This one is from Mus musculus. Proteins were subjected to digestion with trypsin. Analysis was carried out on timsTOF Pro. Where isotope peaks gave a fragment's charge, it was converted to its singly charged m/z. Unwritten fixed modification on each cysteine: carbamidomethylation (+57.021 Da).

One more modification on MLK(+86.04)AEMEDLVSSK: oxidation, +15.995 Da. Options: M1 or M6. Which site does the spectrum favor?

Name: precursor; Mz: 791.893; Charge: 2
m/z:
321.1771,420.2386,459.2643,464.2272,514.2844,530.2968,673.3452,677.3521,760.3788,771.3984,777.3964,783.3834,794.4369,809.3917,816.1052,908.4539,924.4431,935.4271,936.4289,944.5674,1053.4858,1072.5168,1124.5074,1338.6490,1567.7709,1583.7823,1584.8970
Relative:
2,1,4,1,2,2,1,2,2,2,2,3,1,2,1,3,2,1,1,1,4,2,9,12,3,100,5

The modification is assigned to M6: MLK(+86.04)AEM(+15.99)EDLVSSK. Judged by y9 at 1053.4858, y10 at 1124.5074 and y11 at 1338.6490, the fit is to M6 and not to M1.

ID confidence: 90%
Ion assignments: [(321.18, "y3"), (420.24, "y4"), (459.26, "b3"), (530.30, "b4"), (760.38, "y7-NH3"), (777.40, "y7"), (783.38, "prec-NH3^2"), (924.44, "y8"), (935.43, "b7"), (936.43, "b7 13C"), (1053.49, "y9"), (1124.51, "y10"), (1338.65, "y11")]